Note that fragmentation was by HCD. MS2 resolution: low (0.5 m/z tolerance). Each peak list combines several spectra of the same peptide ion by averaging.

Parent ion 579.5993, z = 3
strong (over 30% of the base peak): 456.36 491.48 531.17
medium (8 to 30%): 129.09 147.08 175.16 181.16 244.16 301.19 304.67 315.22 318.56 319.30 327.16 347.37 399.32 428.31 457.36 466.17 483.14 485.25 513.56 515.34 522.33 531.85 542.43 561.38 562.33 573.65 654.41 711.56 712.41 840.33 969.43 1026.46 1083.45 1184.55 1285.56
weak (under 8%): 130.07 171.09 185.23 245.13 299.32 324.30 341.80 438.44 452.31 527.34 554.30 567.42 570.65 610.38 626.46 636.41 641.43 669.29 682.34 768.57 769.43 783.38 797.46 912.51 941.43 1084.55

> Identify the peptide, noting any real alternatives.
1) RGLEPTGGGDDDDHAPK	confident, 99%

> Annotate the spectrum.
b4 (456.36), b16 3+ (531.17), y11 (1083.45), y2 (244.16), b4 13C (457.36), b6 (654.41), y11 2+ (542.43), a4 or y13 3+ (428.31), b3 (327.16), p-H2O 3+ (573.65), y10 2+ (513.56), y3 (315.22), y1 (147.08), y12 (1184.55), y10 (1026.46), b13 (1285.56), a1 or y1-H2O (129.09), y9 2+ (485.25), y7 2+ (399.32), y9 (969.43), a6 (626.46), y13 2+ (641.43), y11 13C (1084.55), y4 (452.31), y6 (682.34), y5 (567.42), b6-H2O (636.41), b8 (768.57), a3 (299.32), y6 2+ (341.80)